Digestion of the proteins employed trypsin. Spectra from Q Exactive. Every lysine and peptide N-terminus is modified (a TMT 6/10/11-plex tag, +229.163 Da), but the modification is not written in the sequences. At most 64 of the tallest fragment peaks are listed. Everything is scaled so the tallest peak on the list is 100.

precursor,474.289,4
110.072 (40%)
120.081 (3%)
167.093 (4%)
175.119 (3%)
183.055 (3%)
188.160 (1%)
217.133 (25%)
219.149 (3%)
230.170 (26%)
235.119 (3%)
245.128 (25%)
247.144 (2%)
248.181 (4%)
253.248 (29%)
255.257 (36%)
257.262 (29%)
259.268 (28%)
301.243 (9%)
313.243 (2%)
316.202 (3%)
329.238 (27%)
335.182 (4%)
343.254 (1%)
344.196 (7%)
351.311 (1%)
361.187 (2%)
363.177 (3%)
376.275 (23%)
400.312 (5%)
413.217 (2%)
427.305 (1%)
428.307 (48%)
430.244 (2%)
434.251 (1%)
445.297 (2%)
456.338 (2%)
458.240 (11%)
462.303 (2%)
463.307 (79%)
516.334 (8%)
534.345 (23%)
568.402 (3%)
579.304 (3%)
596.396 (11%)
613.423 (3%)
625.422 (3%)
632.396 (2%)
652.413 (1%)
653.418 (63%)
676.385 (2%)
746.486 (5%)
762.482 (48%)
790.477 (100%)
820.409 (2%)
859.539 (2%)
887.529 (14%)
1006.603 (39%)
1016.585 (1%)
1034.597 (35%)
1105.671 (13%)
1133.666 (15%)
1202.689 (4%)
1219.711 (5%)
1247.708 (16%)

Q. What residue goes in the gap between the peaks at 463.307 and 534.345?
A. The spacing of 71.038 matches alanine (A), whose residue mass is 71.037.

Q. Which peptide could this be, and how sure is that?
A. {"VVPAGHPFVNIASK": "99%"}

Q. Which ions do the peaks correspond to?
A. y1 (376.275), y2 (463.307), y3 (534.345), b1 (329.238), b2 (428.307), b4 (596.396), b5 (653.418), b6 (790.477), b7 (887.529), b8 (1034.597), b9 (1133.666), b10 (1247.708), y2-H2O (445.297), y3-H2O (516.334), y11-H2O^2+ (676.385), b8-H2O (1016.585), a1 (301.243), a2 (400.312), a4 (568.402), a5 (625.422), a6 (762.482), a7 (859.539), a8 (1006.603), a9 (1105.671), a10 (1219.711), int. PF-CO (217.133), int. FV-CO (219.149), int. HP (235.119), int. PF (245.128), int. FV (247.144), int. PFV (344.196), int. FVN (361.187), int. PAGH (363.177), int. PFVN (458.240), H immonium (110.072), F immonium (120.081), intact tag (230.170)

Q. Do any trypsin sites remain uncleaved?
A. No missed cleavages.

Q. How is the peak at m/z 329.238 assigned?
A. The ion b1 accounts for m/z 329.238: the first residue (V), charge 1+.

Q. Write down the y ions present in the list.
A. y1, y2 and y3.

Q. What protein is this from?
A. p54 protein (p54, O49927, Pisum sativum), residues 395 to 408.